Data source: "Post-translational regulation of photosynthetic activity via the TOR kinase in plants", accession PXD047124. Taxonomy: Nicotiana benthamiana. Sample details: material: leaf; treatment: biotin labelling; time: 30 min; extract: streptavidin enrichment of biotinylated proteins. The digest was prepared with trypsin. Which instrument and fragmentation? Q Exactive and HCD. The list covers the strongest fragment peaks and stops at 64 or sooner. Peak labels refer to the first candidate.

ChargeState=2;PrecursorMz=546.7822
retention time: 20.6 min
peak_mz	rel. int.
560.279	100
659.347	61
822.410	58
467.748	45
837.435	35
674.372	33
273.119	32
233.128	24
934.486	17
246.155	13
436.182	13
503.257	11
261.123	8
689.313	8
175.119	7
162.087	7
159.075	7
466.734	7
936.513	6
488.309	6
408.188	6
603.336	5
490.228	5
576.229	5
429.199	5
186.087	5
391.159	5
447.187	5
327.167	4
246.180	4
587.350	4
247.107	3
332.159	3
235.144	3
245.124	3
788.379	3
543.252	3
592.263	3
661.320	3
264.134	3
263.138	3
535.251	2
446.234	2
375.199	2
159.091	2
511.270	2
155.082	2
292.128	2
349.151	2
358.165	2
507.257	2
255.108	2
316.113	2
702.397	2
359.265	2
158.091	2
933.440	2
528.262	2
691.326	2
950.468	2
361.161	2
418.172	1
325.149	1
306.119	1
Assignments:
246.180,y2 +VK
359.265,y3 +L
488.309,y4 +E
603.336,y5 +D
674.372,y6 +A
837.435,y7 +Y
934.486,y8 +P
467.748,y8^2+
511.270,y9^2+ +S
159.075,b2 +AS
490.228,b5 +PYA
316.113,int(ADE)
332.159,int(PYA)
429.199,int(ADEL)
447.187,int(PYAD)
576.229,int(PYADE)
689.313,int(PYADEL)
Match: ASPYADELVK
Confidence: 99%
Modified residues: none
Mass error: -0.0 ppm
Share of listed intensity explained: 30%
Backbone bonds with an ion: 8 of 9
Neutral mass: 1091.550 Da
Cleavage: one end was not made by the enzyme
Residues the ladder does not order: V9-K10